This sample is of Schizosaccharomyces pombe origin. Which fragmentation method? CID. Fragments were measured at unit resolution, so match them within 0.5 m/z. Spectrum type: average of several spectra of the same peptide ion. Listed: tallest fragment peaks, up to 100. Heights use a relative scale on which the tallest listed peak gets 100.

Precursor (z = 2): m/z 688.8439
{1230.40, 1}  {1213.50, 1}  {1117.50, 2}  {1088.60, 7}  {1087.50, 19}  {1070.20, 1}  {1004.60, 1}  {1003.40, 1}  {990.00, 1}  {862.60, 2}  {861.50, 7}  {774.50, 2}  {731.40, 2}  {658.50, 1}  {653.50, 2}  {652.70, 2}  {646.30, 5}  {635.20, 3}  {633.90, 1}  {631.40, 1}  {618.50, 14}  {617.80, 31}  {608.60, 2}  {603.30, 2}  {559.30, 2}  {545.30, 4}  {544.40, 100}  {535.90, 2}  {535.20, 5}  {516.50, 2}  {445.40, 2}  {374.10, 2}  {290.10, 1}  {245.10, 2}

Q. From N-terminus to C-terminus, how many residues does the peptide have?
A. The peptide is 13 residues long.

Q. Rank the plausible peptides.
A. AAFPESQSNANLK
Confidence in the match: almost certain, 99%

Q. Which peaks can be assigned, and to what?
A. 374.10 y3, 535.20 y10-H2O++, 544.40 y10++, 603.30 b6, 617.80 y11++, 646.30 y6, 731.40 b7, 774.50 y7, 861.50 y8, 862.60 y8 iso1, 1087.50 y10, 1088.60 y10 iso1

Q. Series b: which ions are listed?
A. b6 and b7.

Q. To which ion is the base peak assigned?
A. For m/z 544.40, the assignment is y10++: the last 10 residues (PESQSNANLK), charge 2+.